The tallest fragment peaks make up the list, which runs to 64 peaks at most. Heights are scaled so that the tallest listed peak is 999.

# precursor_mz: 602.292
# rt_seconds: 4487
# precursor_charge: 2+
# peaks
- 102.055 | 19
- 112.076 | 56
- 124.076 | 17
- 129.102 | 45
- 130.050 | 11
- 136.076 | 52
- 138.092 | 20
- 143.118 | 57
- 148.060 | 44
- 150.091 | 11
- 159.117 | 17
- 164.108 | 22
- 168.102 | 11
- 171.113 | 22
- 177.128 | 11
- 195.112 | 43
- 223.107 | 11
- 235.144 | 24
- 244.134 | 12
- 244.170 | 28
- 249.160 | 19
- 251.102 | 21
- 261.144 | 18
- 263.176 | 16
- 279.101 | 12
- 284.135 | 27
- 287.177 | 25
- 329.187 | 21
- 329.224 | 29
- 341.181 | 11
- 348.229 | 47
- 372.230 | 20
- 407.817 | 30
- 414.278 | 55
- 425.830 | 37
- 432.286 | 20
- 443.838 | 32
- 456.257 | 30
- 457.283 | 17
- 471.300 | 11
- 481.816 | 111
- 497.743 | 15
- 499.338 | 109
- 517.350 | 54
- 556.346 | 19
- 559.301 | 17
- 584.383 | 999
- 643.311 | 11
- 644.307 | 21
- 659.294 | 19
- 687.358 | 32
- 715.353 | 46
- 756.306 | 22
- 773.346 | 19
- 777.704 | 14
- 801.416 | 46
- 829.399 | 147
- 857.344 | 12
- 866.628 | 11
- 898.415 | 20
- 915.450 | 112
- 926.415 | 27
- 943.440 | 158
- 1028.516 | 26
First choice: GLERMGANNLE [99%]
Mods: none | Molecular formula: C48H82N16O18S | Calculated mass: 1202.5714 Da | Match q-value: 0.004 | Organism: Homo sapiens | Neutral mass: 1202.569 Da
Identified fragments:
943.44 → b9
829.40 → b8
915.45 → a9
143.12 → a2
715.35 → b7
148.06 → y1
687.36 → a7
456.26 → b4
926.42 → b9-NH3
171.11 → b2
102.06 → immonium E
261.14 → y2
130.05 → y1-H2O

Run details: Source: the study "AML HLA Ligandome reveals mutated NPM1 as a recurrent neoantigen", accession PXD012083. The sample was sourced from Homo sapiens. Sample conditions: material: peripheral blood mononuclear cells; clinical group: acute myeloid leukemia; extract: HLA-bound peptides (immunoprecipitation). These are peptides measured without any protease digest. Fragmentation technique: HCD.